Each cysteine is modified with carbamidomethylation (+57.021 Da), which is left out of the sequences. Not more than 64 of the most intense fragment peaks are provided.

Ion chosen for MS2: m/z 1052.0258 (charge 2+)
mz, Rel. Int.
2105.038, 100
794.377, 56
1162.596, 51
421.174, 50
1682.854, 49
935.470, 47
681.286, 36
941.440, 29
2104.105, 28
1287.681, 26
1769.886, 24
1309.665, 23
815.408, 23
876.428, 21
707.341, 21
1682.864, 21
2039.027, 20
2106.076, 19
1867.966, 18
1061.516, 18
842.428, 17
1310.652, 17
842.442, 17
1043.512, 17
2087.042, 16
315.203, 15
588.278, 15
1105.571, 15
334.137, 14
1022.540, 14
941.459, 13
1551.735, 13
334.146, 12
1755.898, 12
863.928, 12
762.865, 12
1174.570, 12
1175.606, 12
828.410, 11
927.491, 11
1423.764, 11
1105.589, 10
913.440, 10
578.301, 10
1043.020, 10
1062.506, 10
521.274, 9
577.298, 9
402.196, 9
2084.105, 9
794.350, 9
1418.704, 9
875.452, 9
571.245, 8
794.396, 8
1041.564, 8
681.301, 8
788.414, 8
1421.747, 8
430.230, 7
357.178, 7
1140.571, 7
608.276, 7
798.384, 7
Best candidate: SM[+15.9949]VSPYIFGGIGGLMFDAPK (near certain, 99%)
Modifications: oxidation on M2
Precursor mass error: +7.3 ppm
Share of listed intensity explained: 38%
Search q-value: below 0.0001
Neutral mass: 2102.037 Da
Fragment ions: y3+ +APK (315.203); y4+ +D (430.230); y5+ +F (577.298); y9+ (935.470); y11+ +GI (1105.571); y12+ +G (1162.596); y13+ +F (1309.665); y16+ +PYI (1682.864); y17+ +S (1769.886); b3+ +SM[+15.9949]V (334.146); b4+ +S (421.174); b6+ +PY (681.286); b7+ +I (794.377); b8+ +F (941.440); b4-CH4SO+ (357.178); parent-H2O++ (1043.020); parent-NH3++ (1043.512); int PYIF (521.274); int PYIFG (578.301)

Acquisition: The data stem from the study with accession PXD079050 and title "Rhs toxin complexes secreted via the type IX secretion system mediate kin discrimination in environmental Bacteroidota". Species sampled: Chryseobacterium nematophagum. Sample conditions: material: culture supernatant (secreted proteins); genotype: wild type; time: overnight culture; extract: TCA precipitation. The proteins were cleaved with trypsin. The data come from timsTOF HT.